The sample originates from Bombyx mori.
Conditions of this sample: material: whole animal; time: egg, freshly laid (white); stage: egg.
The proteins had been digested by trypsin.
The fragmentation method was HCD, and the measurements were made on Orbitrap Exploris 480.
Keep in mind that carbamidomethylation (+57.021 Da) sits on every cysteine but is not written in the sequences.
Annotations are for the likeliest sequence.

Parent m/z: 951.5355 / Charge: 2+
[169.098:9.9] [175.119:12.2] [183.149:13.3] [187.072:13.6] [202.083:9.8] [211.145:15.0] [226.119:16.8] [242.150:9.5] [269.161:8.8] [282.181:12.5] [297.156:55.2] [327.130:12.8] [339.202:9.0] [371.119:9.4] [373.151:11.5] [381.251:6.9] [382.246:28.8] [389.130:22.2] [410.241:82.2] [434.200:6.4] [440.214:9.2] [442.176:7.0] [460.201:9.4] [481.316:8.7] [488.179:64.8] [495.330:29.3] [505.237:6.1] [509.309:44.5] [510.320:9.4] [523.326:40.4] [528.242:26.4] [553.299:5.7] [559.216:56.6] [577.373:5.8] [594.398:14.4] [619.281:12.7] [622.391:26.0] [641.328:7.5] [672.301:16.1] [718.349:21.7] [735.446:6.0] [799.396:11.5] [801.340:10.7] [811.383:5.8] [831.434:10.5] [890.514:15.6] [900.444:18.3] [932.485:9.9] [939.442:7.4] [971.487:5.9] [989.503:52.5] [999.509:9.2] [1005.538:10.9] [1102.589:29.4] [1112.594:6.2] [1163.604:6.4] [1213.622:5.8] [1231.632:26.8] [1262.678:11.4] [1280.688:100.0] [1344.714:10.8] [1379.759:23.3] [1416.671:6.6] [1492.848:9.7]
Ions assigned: y5 at 528.242; y6 at 641.328; y8 at 799.396; y9 at 900.444; y10 at 999.509; y11 at 1112.594; y13 at 1280.688; y14 at 1379.759; y15 at 1492.848; b2 at 211.145; b3 at 282.181; b4 at 339.202; b5 at 410.241; b6 at 523.326; b7 at 622.391; y13-H2O at 1262.678; a2 at 183.149; a5 at 382.246; a6 at 495.330; a7 at 594.398; internal PAG at 226.119; internal GAI at 242.150; internal PAGA at 297.156; internal AIVP at 381.251; internal PAGAIV at 509.309
Suggested sequence: LPAGAIVPALVTGTLHN[Deamidated]SAV
Chance of being right: 95%
Modifications: deamidation on N17
Calculated mass: 1901.0622 Da
Protein match: Gephyrin (BmGphn, A0A2Z6BY24)
Neutral mass: 1901.056 Da
Stretches of unproven order: L1-P2, P8-A9, G13-T14, H16-V20